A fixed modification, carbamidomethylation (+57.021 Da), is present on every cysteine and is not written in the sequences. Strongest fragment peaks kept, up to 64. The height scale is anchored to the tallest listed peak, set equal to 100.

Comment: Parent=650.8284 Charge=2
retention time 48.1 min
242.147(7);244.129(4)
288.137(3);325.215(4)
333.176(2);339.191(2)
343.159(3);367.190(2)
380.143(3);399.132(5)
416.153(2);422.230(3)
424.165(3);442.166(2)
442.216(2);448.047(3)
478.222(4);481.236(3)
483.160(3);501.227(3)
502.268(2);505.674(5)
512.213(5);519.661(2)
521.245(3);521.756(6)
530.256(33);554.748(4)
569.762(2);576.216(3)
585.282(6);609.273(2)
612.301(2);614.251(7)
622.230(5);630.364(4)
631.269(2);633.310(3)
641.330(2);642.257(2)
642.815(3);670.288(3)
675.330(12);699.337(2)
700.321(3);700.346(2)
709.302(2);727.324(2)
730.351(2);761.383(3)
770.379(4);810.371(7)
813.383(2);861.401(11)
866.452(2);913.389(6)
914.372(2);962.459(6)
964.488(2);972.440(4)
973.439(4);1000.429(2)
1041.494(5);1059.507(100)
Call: LQPTWNDLADK
How sure: 99%
Modifications: none; Formula: C58H89N15O19; Precursor error: -2.8 ppm; Share of listed intensity explained: 57%; Backbone bonds with an ion: 5 of 10; Protein: Thioredoxin domain-containing protein 5 (TXNDC5, A0A3Q1LUG9); Position in protein: 100-110; Residues whose order the peaks leave open: L1-Q2, N6-L8, A9-K11
Interpreted peaks:
- b2, 242.15
- y2-18, 244.13
- y3, 333.18
- internal NDL, 343.16
- internal WND, 416.15
- y9-18^2+, 521.25
- y9^2+, 530.26
- y10-18^2+, 585.28
- internal PTWND, 614.25
- y6, 675.33
- y7, 861.40
- y8, 962.46
- y9-18, 1041.49
- y9, 1059.51

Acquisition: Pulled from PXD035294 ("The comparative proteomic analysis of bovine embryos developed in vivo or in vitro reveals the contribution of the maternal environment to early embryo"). The origin of the sample is Bos taurus. Conditions of this sample: material: pool of 4 embryos; time: 8-12 cell stage. For digestion, trypsin was used. Measured on timsTOF.